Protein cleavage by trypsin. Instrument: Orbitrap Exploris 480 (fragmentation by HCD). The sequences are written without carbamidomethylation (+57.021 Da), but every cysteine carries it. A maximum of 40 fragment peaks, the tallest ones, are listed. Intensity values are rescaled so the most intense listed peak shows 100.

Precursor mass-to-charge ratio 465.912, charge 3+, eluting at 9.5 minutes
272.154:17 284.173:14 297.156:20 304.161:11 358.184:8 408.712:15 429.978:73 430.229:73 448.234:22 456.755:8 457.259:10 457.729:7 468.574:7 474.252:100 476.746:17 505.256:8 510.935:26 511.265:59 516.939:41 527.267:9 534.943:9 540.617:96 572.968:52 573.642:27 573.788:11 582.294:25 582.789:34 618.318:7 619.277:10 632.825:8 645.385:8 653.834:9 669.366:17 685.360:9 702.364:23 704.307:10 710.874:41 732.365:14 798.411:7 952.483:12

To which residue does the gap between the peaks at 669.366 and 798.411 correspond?
gap=129.045; residue=glutamate (E); residue mass=129.043

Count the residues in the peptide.
Its length is 13 residues.

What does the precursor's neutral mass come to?
1394.714 Da, the result of (m/z minus 1.00728) times 3.

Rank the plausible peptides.
TIQTGPEGQTVHK (prob. 0.99)

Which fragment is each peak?
- 284.173: y2
- 669.366: y6
- 798.411: y7
- 448.234: y8++
- 952.483: y9
- 476.746: y9++
- 527.267: y10++
- 582.294: y11-H2O++
- 582.789: y11-NH3++